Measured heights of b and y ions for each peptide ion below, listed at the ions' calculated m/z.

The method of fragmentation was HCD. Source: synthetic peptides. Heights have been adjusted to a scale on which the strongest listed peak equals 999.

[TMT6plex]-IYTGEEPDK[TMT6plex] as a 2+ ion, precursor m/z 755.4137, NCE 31
343.254  639 b1
376.276  999 y1
491.303  20 y2
506.318  310 b2
588.355  699 y3
607.365  200 b3
664.387  70 b4
717.398  190 y4
793.429  240 b5
846.441  50 y5
903.462  230 y6
922.472  470 b6
1004.510  270 y7
1019.525  10 b7
1134.552  450 b8
1167.573  470 y8

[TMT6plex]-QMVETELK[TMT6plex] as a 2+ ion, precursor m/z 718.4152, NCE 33
358.229  999 b1
376.276  799 y1
489.269  759 b2
489.360  659 y2
588.338  569 b3
618.402  250 y3
717.380  689 b4
719.450  649 y4
818.428  250 b5
848.493  669 y5
1060.555  450 b7
1078.602  809 y7

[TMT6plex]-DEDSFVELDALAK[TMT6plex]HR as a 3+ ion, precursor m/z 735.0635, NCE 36
175.119  539 y1
312.178  130 y2
335.222  20 y3++
345.197  210 b1
370.740  50 y4++
427.282  50 y5++
462.801  999 y6++
474.240  90 b2
520.314  50 y7++
576.856  200 y8++
589.267  470 b3
641.377  50 y9++
669.436  70 y3
676.299  350 b4
690.912  60 y10++
740.473  150 y4
764.446  30 y11++
807.962  130 y12++
823.367  500 b5
853.557  80 y5
865.475  50 y13++
922.436  250 b6
924.594  140 y6
929.997  40 y14++
946.506  60 b13++
1015.036  110 b14++
1039.621  130 y7
1051.478  210 b7
1152.705  60 y8
1164.562  40 b8
1279.589  130 b9
1281.748  70 y9
1350.626  40 b10
1380.816  20 y10

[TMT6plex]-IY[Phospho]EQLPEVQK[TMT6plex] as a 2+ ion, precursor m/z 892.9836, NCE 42
343.254  799 b1
376.276  789 y1
504.334  549 y2
586.284  330 b2
600.345  40 y8++
603.403  370 y3
715.327  529 b3
829.498  999 y5
843.385  889 b4
942.582  130 y6
956.469  340 b5
1070.641  30 y7
1182.565  80 b7
1199.683  20 y8
1281.633  20 b8

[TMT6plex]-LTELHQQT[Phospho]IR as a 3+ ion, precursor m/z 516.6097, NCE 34
175.119  549 y1
288.203  420 y2
343.254  80 b1
412.247  280 b5++
444.302  90 b2
476.277  280 b6++
540.306  50 b7++
573.345  999 b3
686.429  839 b4
823.488  100 b5

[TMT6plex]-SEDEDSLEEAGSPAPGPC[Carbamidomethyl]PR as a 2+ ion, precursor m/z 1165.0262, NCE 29
175.119  40 y1
272.172  110 y2
317.202  150 b1
446.245  180 b2
529.255  80 y4
561.272  699 b3
586.277  30 y5
683.329  559 y6
690.314  180 b4
754.366  60 y7
805.341  999 b5
851.419  440 y8
892.373  170 b6
938.451  140 y9
995.473  350 y10
1005.457  190 b7
1066.510  450 y11
1134.500  300 b8
1195.552  320 y12
1263.543  380 b9
1324.595  220 y13
1334.580  300 b10
1391.601  140 b11
1437.679  100 y14
1478.633  340 b12
1524.711  809 y15
1639.738  120 y16
1646.723  290 b14
1768.781  350 y17
1800.797  40 b16
1883.808  110 y18

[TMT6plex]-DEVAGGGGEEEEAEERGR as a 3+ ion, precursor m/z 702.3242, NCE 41
175.119  470 y1
194.624  380 y3++
232.140  350 y2
259.146  480 y4++
345.197  519 b1
359.186  480 y6++
423.707  310 y7++
474.240  999 b2
488.228  310 y8++
552.749  290 y9++
573.308  859 b3
644.345  679 b4
674.292  190 y12++
701.367  629 b5
702.803  220 y13++
717.364  130 y6
758.388  370 b6
766.832  200 y15++
815.410  330 b7
872.431  450 b8
880.888  330 y17++
1001.474  360 b9

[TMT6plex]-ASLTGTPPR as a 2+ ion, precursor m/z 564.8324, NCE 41
175.119  653 y1
272.172  154 y2
301.207  500 b1
369.224  730 y3
388.239  557 b2
470.272  77 y4
501.323  634 b3
527.294  173 y5
602.371  480 b4
628.341  230 y6
659.393  999 b5
741.425  173 y7
760.440  980 b6
828.457  403 y8

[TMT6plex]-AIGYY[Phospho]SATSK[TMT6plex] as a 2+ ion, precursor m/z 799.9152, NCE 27
301.207  799 b1
376.276  290 y1
414.291  999 b2
463.308  250 y2
471.313  240 b3
564.355  130 y3
634.376  120 b4
635.393  110 y4
649.815  70 y9++
722.425  70 y5
877.406  50 b5
965.454  90 y6
1035.475  60 b7
1128.518  100 y7
1185.539  340 y8
1298.623  170 y9

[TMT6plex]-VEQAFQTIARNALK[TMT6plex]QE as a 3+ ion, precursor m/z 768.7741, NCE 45
148.060  20 y1
329.239  709 b1
458.281  729 b2
579.843  20 y8++
586.340  799 b3
633.377  310 y3
636.385  20 y9++
657.377  999 b4
687.391  60 b10++
744.412  50 b11++
746.461  130 y4
779.931  30 b12++
804.445  420 b5
817.498  110 y5
836.473  30 b13++
924.020  30 y14++
931.541  130 y6
932.504  210 b6
988.542  40 y15++
1033.552  110 b7
1146.636  30 b8
1217.673  40 b9
1372.811  40 y10

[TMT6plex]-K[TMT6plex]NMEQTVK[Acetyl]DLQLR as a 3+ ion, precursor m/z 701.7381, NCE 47
175.119  999 y1
288.203  170 y2
294.218  170 b1++
351.239  470 b2++
416.262  190 y3
416.759  220 b3++
481.281  480 b4++
529.346  849 y4
545.310  430 b5++
587.428  80 b1
595.834  230 b6++
636.351  20 y10++
644.373  140 y5
645.368  100 b7++
701.471  110 b2
787.934  50 b9++
814.478  130 y6
832.512  20 b3
913.547  60 y7
961.554  60 b4
1014.594  40 y8
1089.613  40 b5
1142.653  20 y9
1190.660  20 b6
1271.695  20 y10
1402.736  10 y11
1516.779  10 y12

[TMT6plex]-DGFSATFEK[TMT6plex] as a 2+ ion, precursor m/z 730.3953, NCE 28
345.197  959 b1
376.276  999 y1
402.219  240 b2
505.318  310 y2
549.287  549 b3
636.319  350 b4
652.387  410 y3
707.356  559 b5
753.434  539 y4
808.404  330 b6
824.472  210 y5
911.504  609 y6
955.472  140 b7
1058.572  160 y7
1084.515  500 b8
1115.593  519 y8